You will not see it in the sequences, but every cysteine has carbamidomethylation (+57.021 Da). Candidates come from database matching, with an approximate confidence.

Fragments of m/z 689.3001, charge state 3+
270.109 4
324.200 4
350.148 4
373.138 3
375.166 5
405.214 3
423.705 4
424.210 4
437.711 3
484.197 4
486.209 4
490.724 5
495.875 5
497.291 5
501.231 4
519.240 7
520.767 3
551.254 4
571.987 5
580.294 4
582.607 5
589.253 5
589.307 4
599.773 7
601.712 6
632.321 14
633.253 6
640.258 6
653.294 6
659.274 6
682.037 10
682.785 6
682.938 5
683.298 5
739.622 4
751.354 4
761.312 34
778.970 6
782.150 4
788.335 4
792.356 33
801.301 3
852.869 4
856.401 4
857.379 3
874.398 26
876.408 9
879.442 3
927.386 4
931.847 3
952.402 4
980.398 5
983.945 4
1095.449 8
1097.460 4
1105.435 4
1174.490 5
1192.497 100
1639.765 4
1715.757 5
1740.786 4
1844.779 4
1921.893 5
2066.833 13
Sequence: MEKDEQIPDGMCIDAEGK
How sure: very likely, 90%
Molecular formula: C83H136N22O33S3
Calculated mass: 2064.8802 Da
Precursor mass error: -0.8 ppm
Share of listed intensity explained: 51%
Cleavages seen: 7 of 17
Protein match: Regucalcin (Rgn, Q64374)
Location: 196-213
Protein's organism: Mus musculus
Measured neutral mass: 2064.878 Da
Peak identities: 270.109 -> int(PDG) | 501.231 -> y5-18 | 519.240 -> y5 | 632.321 -> y6 | 633.253 -> b5 | 653.294 -> y12^2+ | 683.298 -> parent-18^3+ | 761.312 -> b6 | 792.356 -> y7 | 874.398 -> b7 | 1095.449 -> y10 | 1174.490 -> y11-18 | 1192.497 -> y11

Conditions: The sample under study is from Mus musculus. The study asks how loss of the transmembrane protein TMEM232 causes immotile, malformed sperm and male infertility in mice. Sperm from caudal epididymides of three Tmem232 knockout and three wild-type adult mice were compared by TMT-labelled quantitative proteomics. Sample conditions: material: sperm from caudal epididymis; time: 8 weeks old; multiplexed genotypes: Tmem232 knockout and wild type. Digestion protease: trypsin. For these measurements the instrument was timsTOF Pro. Fragment peaks have been charge-reduced to 1+ wherever their charge could be determined.